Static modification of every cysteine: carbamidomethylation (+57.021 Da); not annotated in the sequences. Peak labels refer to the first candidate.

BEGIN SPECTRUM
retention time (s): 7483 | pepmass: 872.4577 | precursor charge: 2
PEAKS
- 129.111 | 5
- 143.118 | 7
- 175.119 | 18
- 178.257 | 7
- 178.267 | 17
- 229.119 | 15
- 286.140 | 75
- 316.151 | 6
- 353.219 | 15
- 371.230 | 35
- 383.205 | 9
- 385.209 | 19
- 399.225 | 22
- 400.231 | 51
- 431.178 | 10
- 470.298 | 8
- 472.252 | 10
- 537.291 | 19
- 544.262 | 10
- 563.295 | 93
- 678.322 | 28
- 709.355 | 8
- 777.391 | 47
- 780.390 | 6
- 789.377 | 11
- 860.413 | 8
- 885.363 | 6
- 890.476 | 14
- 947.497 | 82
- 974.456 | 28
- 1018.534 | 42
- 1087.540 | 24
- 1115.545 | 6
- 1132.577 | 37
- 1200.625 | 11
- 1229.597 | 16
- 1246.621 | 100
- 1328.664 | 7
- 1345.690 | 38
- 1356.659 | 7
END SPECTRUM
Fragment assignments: 175.119: y1 | 229.119: b2 | 286.140: b3 | 371.230: a4 | 383.205: y3-NH3 | 385.209: int. DGLV | 399.225: b4 | 400.231: y3 | 563.295: y4 | 678.322: y5 | 709.355: b7-NH3 | 777.391: y6 | 780.390: b8-NH3 | 890.476: y7 | 947.497: y8 | 1018.534: y9 | 1115.545: y10-NH3 | 1132.577: y10 | 1229.597: y11-NH3 | 1246.621: y11 | 1328.664: y12-NH3 | 1345.690: y12
Ranking:
1. LDGLVNNAGIVDYPQR: 99%
Formula: C76H122N22O25
Mass error: +3.3 ppm
Backbone bonds with an ion: 13 of 15
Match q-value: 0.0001
Protein: Oxidoreductase protein (RHE_CH03884, Q2K3F6)
Protein positions: 83-98
Organism: Rhizobium etli
Stretches of unproven order: L1-D2, P14-Q15

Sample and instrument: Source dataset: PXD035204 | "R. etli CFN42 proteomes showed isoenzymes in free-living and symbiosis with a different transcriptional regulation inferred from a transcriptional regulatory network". Sample: Rhizobium etli CFN 42. Sample details: strain: CFN42; material: free-living cells; setting: free-living culture; time: 6 h growth; medium: minimal medium with ammonium chloride and succinate. The proteins had been digested by trypsin. Data were collected with HCD fragmentation on LTQ.